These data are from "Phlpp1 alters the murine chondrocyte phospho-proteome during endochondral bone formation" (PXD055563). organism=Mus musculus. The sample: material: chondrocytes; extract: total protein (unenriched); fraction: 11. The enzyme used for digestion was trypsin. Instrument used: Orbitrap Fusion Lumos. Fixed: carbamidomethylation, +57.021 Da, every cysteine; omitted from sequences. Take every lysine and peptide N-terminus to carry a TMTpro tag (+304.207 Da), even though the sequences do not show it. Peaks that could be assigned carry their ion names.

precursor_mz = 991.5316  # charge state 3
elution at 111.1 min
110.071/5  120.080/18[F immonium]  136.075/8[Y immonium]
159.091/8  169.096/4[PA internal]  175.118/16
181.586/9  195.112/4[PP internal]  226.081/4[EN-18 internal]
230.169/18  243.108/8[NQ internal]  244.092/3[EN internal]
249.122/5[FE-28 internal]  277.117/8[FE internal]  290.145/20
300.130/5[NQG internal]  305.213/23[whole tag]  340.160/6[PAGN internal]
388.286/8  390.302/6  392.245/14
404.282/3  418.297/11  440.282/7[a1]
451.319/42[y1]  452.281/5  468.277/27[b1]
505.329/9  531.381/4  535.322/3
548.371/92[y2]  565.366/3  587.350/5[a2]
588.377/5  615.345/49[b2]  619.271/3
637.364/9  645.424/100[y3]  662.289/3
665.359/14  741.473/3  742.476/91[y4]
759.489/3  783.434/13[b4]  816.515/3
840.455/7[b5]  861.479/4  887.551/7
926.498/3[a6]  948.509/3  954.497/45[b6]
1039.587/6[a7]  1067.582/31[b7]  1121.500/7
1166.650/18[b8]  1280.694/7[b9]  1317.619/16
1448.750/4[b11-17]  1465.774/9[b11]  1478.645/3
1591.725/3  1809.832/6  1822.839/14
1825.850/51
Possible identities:
#1 YFPAGNIVNQGFFEENVPPPK [0.99]
Modified residues: only the fixed ones | Bonds covered: 13 of 20 | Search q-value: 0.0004 | Protein: Golgi-associated plant pathogenesis-related protein 1 (Glipr2, Q9CYL5) | Protein positions: 133-153 | Protein's organism: Mus musculus | Neutral mass: 2971.573 Da
Likely co-fragmented peptide: SLCPVSWVSAWDDR/2 at m/z 991.49, with 175.118: y1; 290.145: y2; 505.329: b2; 662.289: y5; 665.359: b3; 861.479: b5; 948.509: b6; 1121.500: y9; 1317.619: y11